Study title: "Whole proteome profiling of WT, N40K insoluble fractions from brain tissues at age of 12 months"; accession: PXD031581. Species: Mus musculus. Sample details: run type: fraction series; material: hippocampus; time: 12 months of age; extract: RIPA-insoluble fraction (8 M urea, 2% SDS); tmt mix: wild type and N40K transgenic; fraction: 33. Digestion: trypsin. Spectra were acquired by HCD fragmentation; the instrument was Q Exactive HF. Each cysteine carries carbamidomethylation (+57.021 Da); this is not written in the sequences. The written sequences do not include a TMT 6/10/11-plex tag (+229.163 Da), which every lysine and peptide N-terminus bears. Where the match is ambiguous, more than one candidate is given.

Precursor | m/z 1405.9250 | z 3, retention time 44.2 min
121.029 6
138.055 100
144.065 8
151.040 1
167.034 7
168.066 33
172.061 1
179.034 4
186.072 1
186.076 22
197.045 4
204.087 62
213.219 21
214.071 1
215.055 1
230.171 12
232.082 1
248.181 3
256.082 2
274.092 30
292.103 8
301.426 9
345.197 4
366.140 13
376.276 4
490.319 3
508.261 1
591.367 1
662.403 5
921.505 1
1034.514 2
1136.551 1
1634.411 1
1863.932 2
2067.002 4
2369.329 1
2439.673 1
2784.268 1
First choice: DYGNYTCVATNK carrying about 2352 Da of N-glycan of unsettled composition
Probability: 0.90
Fragment ions: HexNAc fragment at 138.055 | HexNAc fragment at 144.065 | HexNAc-2H2O at 168.066 | HexNAc-H2O at 186.076 | HexNAc at 204.087 | tag ion at 230.171 | NeuAc-H2O at 274.092 | NeuAc at 292.103 | b1 at 345.197 | HexHexNAc at 366.140 | y1 at 376.276 | y2 at 490.319 | b2 at 508.261 | y3 at 591.367 | y4 at 662.403 | y6 at 921.505 | Y0 at 1863.932 | Y1 at 2067.002